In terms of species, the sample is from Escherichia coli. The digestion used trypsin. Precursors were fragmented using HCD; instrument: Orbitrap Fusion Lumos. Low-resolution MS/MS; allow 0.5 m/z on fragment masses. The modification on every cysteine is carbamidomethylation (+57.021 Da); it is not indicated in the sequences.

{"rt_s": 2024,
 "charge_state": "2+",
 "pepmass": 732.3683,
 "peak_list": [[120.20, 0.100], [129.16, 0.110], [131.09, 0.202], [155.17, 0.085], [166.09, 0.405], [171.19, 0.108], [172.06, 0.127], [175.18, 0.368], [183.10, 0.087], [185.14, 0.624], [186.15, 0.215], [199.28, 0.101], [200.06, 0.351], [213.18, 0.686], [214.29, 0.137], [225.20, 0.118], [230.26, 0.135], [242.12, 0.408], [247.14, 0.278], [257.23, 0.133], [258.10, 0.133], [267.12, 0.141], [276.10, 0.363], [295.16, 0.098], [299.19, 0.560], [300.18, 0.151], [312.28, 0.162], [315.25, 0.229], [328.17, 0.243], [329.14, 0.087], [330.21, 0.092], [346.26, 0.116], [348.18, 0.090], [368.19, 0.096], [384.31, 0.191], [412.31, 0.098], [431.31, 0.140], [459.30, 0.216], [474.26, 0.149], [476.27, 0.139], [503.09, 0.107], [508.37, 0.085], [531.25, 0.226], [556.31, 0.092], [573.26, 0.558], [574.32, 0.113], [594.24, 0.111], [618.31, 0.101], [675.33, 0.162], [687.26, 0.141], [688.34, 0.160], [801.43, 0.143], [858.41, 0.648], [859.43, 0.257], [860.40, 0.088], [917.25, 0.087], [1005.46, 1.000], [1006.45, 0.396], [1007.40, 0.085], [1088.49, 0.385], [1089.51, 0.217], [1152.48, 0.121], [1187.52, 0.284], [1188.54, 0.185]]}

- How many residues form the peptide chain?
  13 residues in total.

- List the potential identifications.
  - LVVM[Oxidation]FGNNPAETR (prob. 0.99)

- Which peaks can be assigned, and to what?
  - 120.20: imm(F)
- 175.18: y1
- 185.14: a2
- 213.18: b2
- 258.10: y2-H2O
- 276.10: y2
- 312.28: b3
- 431.31: a4
- 459.30: b4
- 476.27: y4
- 556.31: y5-NH3
- 573.26: y5
- 574.32: y5 13C
- 687.26: y6
- 801.43: y7
- 858.41: y8
- 859.43: y8 13C
- 1005.46: y9
- 1006.45: y9 13C
- 1152.48: y10

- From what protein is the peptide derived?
  Putative dimethyl sulfoxide reductase chain YnfE (ynfE, P77374), residues 224 to 236 (shared; other genes: 1).

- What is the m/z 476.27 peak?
  At m/z 476.27 the ion is y4, which denotes the last 4 residues (AETR), charge 1+.